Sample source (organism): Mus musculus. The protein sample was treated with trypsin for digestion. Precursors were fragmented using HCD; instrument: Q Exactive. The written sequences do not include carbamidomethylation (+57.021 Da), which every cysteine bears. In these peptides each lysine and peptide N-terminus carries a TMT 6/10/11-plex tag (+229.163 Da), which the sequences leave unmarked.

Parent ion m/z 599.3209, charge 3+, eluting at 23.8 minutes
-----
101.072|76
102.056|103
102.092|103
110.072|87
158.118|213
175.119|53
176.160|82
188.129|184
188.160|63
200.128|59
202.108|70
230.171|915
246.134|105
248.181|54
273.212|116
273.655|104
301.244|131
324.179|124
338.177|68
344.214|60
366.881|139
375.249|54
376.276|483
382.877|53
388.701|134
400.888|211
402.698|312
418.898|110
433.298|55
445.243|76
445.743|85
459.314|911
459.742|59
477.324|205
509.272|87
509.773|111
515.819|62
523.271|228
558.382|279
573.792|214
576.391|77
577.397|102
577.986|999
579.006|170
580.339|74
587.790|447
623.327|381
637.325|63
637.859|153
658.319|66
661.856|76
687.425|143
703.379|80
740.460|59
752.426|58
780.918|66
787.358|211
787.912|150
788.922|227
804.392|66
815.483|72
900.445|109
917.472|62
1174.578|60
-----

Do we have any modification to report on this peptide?
Affirmative: oxidation on M9.

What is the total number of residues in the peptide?
Length: 10 residues.

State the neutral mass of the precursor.
The m/z less the proton mass (1.00728), all multiplied by 3, is 1794.941 Da.

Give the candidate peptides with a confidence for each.
CREEIQEVM[+15.9949]K
Conf.: 99%
Next best: nothing close

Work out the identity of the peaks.
precursor-CH4SO+++ 577.986
whole tag 230.171
y2-CH4SO 459.314
y1 376.276
b7++ 587.790
b4++ 402.698
y3-CH4SO 558.382
b6++ 523.271
b4-NH3 787.358
y4-CH4SO 687.425
b5-NH3 900.445
b2++ 273.655
imm. E 102.056
imm. Q 101.072
y5-CH4SO 815.483
b3++ 338.177
b3-NH3 658.319
b4 804.392
b8++ 637.325
b5 917.472
b7 1174.578